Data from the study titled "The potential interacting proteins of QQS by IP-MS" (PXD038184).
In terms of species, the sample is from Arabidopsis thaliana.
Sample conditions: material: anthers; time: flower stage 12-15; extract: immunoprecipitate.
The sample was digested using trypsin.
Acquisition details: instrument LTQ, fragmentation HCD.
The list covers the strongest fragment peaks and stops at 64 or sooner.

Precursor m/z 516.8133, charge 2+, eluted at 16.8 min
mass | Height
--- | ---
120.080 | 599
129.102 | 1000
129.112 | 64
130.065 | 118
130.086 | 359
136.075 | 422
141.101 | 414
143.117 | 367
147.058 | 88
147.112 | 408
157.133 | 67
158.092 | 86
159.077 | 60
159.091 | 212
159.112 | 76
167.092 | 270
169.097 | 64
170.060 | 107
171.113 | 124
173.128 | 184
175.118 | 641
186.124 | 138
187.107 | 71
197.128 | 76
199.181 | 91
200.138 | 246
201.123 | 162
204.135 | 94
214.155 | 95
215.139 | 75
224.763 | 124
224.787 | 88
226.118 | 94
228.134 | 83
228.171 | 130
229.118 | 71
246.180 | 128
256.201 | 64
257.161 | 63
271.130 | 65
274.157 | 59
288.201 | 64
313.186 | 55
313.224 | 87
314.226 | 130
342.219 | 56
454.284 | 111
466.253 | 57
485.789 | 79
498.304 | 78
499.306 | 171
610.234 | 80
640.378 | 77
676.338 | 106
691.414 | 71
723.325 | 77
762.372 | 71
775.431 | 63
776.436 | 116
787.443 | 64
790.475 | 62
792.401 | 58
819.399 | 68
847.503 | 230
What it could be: {"[+57.0215]-KGVAINFVK": 0.65, "K[+57.0215]GVAINFVK": 0.20}
Assigned peaks, assuming the first:
m/z 120.08: imm. F
m/z 129.10: y1-H2O
m/z 130.09: y1-NH3
m/z 147.11: y1
m/z 186.12: b1
m/z 226.12: b2-NH3
m/z 228.13: int GVA
m/z 228.17: y2-H2O
m/z 246.18: y2
m/z 342.22: b3
m/z 640.38: b6
m/z 691.41: y6
m/z 787.44: b7
m/z 790.48: y7
m/z 847.50: y8